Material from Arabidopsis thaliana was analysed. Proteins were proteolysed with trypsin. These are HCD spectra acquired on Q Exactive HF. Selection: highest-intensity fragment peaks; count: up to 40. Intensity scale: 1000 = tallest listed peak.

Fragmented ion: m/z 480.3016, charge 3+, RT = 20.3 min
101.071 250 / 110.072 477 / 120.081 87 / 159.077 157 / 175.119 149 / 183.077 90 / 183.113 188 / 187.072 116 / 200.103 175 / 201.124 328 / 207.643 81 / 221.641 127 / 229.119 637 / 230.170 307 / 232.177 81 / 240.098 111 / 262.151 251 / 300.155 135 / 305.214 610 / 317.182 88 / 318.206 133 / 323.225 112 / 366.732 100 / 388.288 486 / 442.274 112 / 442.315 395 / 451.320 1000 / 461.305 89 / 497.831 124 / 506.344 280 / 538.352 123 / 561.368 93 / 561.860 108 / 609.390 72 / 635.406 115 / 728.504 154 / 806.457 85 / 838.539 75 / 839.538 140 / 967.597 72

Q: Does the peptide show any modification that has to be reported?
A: Modified: yes (a TMTpro tag on K6 and a TMTpro tag on K7).

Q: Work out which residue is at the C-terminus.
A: Lysine, written K.

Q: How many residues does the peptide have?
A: Residues: 7.

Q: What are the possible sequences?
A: LDAQQK[TMTpro]K[TMTpro] [very strong, 98%]

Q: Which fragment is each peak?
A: imm(Q) 101.071 | a2 201.124 | b2 229.119 | b3 300.155 | cleaved tag 305.214 | y2²⁺ 442.315 | y1 451.320 | y3-NH3²⁺ 497.831 | y3²⁺ 506.344 | y4-NH3²⁺ 561.860

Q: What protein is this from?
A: 5-methyltetrahydropteroyltriglutamate--homocysteine methyltransferase 1 (MS1, O50008), residues 420 to 426 (shared; other genes: 4).